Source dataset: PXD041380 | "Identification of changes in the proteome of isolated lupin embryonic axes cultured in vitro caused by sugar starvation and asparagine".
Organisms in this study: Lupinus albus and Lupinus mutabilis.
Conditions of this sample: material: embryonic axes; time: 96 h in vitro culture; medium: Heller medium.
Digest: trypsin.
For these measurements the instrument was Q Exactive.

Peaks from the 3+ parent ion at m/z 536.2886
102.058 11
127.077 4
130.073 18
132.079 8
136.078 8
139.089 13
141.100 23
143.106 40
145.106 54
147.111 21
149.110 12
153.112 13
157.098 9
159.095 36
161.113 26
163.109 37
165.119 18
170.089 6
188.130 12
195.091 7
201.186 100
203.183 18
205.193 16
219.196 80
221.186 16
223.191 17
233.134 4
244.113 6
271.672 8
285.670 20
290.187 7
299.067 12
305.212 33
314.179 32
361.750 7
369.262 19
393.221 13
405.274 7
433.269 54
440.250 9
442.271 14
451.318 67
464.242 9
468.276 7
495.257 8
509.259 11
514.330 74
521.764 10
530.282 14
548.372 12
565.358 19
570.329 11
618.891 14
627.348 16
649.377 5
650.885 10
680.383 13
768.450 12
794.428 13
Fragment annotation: 451.318 y1 | 565.358 y3 | 680.383 y4 | 794.428 y5 | 433.269 b1 | 570.329 b2 | 285.670 b2^2+ | 627.348 b3 | 314.179 b3^2+ | 464.242 b5^2+ | 521.764 b6^2+ | 405.274 a1 | 530.282 p-18^3+ | 305.212 whole tag
First choice: (+304.21)-QHGWNDGGK(+304.21)
Reliability: confident
Modified residues: an iTRAQ 8-plex tag on the N-terminus and an iTRAQ 8-plex tag on K9
Molecular formula: C56[13C]14H107N21[15N]2O20
Monoisotopic mass: 1605.8473 Da
Precursor mass error: -2.1 ppm
Explained intensity: 27%
Cleavages seen: 7 of 8
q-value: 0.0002
Measured neutral mass: 1605.844 Da
Order not fixed by the main ion series: none